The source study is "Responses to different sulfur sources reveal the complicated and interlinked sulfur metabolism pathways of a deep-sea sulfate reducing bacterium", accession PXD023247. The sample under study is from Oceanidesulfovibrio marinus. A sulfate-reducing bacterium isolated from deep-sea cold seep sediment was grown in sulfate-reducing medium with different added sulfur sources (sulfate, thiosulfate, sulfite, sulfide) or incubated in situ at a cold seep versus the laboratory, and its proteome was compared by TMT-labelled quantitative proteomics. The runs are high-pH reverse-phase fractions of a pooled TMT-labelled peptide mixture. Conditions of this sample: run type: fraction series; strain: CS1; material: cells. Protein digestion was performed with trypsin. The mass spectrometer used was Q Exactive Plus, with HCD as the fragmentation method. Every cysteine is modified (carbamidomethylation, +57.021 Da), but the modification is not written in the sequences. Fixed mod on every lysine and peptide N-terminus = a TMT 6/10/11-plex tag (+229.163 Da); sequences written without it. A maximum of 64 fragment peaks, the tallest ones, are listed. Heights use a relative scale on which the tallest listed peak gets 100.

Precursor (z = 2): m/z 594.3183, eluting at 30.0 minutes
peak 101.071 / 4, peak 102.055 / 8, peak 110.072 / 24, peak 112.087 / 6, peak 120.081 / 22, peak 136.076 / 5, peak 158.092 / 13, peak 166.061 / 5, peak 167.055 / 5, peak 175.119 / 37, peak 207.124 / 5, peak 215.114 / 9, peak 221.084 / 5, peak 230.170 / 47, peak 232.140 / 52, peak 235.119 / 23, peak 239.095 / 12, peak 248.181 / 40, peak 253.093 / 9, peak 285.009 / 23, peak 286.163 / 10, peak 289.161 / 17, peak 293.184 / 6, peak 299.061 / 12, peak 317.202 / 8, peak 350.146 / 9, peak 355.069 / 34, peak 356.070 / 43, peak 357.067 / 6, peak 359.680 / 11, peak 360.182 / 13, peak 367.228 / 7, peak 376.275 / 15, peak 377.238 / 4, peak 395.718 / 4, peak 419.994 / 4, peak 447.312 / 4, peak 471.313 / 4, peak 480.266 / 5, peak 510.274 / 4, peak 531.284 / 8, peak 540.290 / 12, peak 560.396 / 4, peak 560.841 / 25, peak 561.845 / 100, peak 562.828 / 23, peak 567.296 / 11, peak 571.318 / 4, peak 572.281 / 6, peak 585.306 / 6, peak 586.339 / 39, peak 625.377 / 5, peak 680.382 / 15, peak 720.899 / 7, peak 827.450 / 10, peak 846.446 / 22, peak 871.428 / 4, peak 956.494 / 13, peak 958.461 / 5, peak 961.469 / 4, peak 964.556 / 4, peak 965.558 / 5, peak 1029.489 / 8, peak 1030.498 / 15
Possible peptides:
1. SYSIFEGR [99%]
Modified residues: only the fixed ones
Elemental formula: C51[13C]4H83N12[15N]O16
Calculated mass: 1186.6185 Da
Precursor error: +3.0 ppm
Matched intensity: 29%
Backbone bonds with an ion: 7 of 7
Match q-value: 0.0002
Assigned peaks:
peak 101.071 / 4 <unknown>, peak 102.055 / 8 <immonium E>, peak 110.072 / 24 <unknown>, peak 112.087 / 6 <immonium R-NH3>, peak 120.081 / 22 <immonium F>, peak 136.076 / 5 <immonium Y>, peak 158.092 / 13 <y1-NH3>, peak 166.061 / 5 <unknown>, peak 167.055 / 5 <unknown>, peak 175.119 / 37 <y1>, peak 207.124 / 5 <unknown>, peak 215.114 / 9 <y2-NH3>, peak 221.084 / 5 <unknown>, peak 230.170 / 47 <intact tag>, peak 232.140 / 52 <y2>, peak 235.119 / 23 <unknown>, peak 239.095 / 12 <unknown>, peak 248.181 / 40 <unknown>, peak 253.093 / 9 <unknown>, peak 285.009 / 23 <unknown>, peak 286.163 / 10 <unknown>, peak 289.161 / 17 <unknown>, peak 293.184 / 6 <unknown>, peak 299.061 / 12 <unknown>, peak 317.202 / 8 <b1>, peak 350.146 / 9 <unknown>, peak 355.069 / 34 <unknown>, peak 356.070 / 43 <unknown>, peak 357.067 / 6 <unknown>, peak 359.680 / 11 <unknown>, peak 360.182 / 13 <unknown>, peak 367.228 / 7 <unknown>, peak 376.275 / 15 <unknown>, peak 377.238 / 4 <unknown>, peak 395.718 / 4 <unknown>, peak 419.994 / 4 <unknown>, peak 447.312 / 4 <unknown>, peak 471.313 / 4 <unknown>, peak 480.266 / 5 <b2>, peak 510.274 / 4 <unknown>, peak 531.284 / 8 <unknown>, peak 540.290 / 12 <unknown>, peak 560.396 / 4 <unknown>, peak 560.841 / 25 <unknown>, peak 561.845 / 100 <unknown>, peak 562.828 / 23 <unknown>, peak 567.296 / 11 <b3>, peak 571.318 / 4 <unknown>, peak 572.281 / 6 <unknown>, peak 585.306 / 6 <prec-H2O(2+)>, peak 586.339 / 39 <unknown>, peak 625.377 / 5 <unknown>, peak 680.382 / 15 <b4>, peak 720.899 / 7 <unknown>, peak 827.450 / 10 <b5>, peak 846.446 / 22 <unknown>, peak 871.428 / 4 <y7>, peak 956.494 / 13 <b6>, peak 958.461 / 5 <unknown>, peak 961.469 / 4 <unknown>, peak 964.556 / 4 <unknown>, peak 965.558 / 5 <unknown>, peak 1029.489 / 8 <unknown>, peak 1030.498 / 15 <unknown>